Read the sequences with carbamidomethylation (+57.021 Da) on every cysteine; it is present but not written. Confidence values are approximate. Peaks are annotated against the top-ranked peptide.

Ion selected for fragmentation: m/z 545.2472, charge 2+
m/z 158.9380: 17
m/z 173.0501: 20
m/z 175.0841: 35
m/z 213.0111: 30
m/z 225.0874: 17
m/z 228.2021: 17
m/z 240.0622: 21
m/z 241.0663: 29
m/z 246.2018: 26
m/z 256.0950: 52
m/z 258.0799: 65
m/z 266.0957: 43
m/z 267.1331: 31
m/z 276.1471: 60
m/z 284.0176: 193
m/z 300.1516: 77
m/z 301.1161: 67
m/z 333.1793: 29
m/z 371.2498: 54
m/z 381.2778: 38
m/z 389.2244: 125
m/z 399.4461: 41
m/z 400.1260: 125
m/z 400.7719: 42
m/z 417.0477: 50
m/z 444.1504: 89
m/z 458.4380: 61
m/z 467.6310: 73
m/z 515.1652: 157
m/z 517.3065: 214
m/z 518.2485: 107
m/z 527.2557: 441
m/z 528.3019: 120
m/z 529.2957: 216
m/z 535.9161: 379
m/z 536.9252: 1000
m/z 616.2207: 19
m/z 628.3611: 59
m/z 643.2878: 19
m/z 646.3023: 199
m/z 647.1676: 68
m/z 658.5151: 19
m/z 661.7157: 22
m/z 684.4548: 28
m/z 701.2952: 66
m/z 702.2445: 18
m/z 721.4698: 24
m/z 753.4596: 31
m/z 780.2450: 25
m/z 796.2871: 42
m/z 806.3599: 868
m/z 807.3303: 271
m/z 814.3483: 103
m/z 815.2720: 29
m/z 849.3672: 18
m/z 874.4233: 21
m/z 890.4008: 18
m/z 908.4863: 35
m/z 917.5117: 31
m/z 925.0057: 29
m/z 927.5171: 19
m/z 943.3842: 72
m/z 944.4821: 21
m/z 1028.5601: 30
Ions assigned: 276.1471 y(2), 389.2244 y(3), 444.1504 b(3), 517.3065 y(4), 806.3599 y(6), 814.3483 b(6), 943.3842 b(7)
Peptide matches:
* (+26.02)-EQCEQLEK, good
Mods: an acetaldehyde adduct on the N-terminus
Calculated monoisotopic mass: 1088.4808 Da
Precursor error: -0.9 ppm
Share of listed intensity explained: 24%
Cleavages seen: 6 of 7
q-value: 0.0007

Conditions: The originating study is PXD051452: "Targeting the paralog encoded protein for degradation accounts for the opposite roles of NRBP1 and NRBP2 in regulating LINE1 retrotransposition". Sampled organism(s): Homo sapiens. CHAPS lysis, anti-NRBP1/2 or IgG immunoprecipitation on Protein G Dynabeads, 4–12% Bis-Tris gel, in-gel trypsin digestion; nanoLC C18 on LTQ Orbitrap XL (TOP5) or Orbitrap Elite (TOP25), data-dependent acquisition. Recorded for this sample: strain: MCF-7; material: cells; extract: immunoprecipitate, in-gel trypsin digest. Protease: trypsin. The peak lists were processed by MaxQuant, which moves fragments of known charge to their 1+ m/z.